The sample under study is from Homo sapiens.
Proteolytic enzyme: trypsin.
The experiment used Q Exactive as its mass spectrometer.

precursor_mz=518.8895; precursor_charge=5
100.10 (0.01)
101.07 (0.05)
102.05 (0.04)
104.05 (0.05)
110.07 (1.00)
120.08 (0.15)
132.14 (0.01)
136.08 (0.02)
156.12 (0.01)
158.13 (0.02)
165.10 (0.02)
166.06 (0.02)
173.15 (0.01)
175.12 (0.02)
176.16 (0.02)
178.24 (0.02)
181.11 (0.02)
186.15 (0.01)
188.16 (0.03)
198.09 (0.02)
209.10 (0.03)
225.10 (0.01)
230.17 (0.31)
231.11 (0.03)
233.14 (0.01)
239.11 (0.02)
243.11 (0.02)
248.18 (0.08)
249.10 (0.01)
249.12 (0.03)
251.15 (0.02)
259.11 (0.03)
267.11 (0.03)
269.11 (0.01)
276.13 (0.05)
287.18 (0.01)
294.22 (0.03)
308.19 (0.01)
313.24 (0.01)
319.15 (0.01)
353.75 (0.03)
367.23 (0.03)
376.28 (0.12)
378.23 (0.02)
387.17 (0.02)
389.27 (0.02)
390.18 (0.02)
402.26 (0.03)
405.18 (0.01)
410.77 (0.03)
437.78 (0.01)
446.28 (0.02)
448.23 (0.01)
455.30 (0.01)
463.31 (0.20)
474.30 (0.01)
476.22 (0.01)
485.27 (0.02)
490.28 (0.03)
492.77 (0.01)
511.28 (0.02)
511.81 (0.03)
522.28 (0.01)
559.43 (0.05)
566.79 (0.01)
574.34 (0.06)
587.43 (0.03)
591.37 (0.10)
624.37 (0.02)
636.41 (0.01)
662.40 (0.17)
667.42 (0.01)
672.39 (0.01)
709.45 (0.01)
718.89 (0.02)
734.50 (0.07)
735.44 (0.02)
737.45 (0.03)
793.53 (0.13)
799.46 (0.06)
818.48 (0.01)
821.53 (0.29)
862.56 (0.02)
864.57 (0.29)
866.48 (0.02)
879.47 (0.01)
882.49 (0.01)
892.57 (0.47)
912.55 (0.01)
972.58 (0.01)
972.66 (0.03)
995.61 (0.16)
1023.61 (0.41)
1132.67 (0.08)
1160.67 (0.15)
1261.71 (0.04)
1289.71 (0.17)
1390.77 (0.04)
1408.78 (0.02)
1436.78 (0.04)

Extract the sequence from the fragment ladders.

Precursor m/z 518.8895 at 5+ works out to 2589.411 Da neutral mass.

y-ion ladder, read starting at the C-terminus, from H2O plus a proton (19.018):
y1 376.28: +357.26 = K(+229.16)
y2 463.31: +87.03 = S
y3 591.37: +128.06 = Q
y4 662.40: +71.03 = A
y5 799.46: +137.06 = H
y6 912.55: +113.09 = L/I
The last y ion falls 1677.87 short of MH+, which corresponds to an unread stretch

b ladder, read from the N-terminal end, beginning with a proton (1.007):
b1 587.43: +586.42 = K(+229.16) with the terminal +229.16
b2 734.50: +147.07 = F
b3 821.53: +87.03 = S
b4 892.57: +71.04 = A
b5 1023.61: +131.04 = M
b6 1160.67: +137.06 = H
b7 1289.71: +129.04 = E
b8 1436.78: +147.07 = F

Between the cleavages of b 1436.78 and y 912.55, by the precursor mass: 242.10 = a mass that would fit N + Q

What the steps support is (tmt)-K(tmt)FSAMHEF[gap 242.10]LHAQSK(tmt); they leave the rest open. Any L could be I.

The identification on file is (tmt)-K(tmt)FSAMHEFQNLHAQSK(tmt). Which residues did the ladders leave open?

QN weighs 242.102, for the gap of 242.10.
Total: 2589.409 Da calculated, 2589.411 Da from the precursor.

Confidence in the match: near certain, 99%
Assigned peaks:
| m/z | ion |
|---|---|
| 110.07 | imm(H) |
| 892.57 | b4 |
| 1023.61 | b5 |
| 230.17 | whole tag |
| 864.57 | a4 |
| 821.53 | b3 |
| 463.31 | y2 |
| 1289.71 | b7 |
| 662.40 | y4 |
| 995.61 | a5 |
| 120.08 | imm(F) |
| 1160.67 | b6 |
| 793.53 | a3 |
| 376.28 | y1 |
| 591.37 | y3 |
| 1132.67 | a6 |
| 734.50 | b2 |
| 799.46 | y5 |
| 574.34 | y3-NH3 |
| 276.13 | FQ internal |
| 559.43 | a1 |
| 104.05 | imm(M) |
| 101.07 | imm(Q) |
| 1261.71 | a7 |
| 102.05 | imm(E) |
| 1436.78 | b8 |
| 209.10 | HA internal |
| 294.22 | b1^2 |
| 587.43 | b1 |
| 267.11 | HE internal |
| 402.26 | b3-H2O^2 |
| 390.18 | FQN internal |
| 243.11 | QN internal |
| 446.28 | y2-NH3 |
| 181.11 | HA-CO internal |
| 718.89 | b8^2 |
| 251.15 | LH internal |
| 239.11 | HE-CO internal |
| 1408.78 | a8 |
| 387.17 | EFQ-H2O internal |
| 522.28 | b9^3 |
| 249.10 | HE-H2O internal |
| 287.18 | y3-H2O^2 |
| 437.78 | b4-H2O^2 |
| 405.18 | EFQ internal |
| 269.11 | MH internal |
| 912.55 | y6 |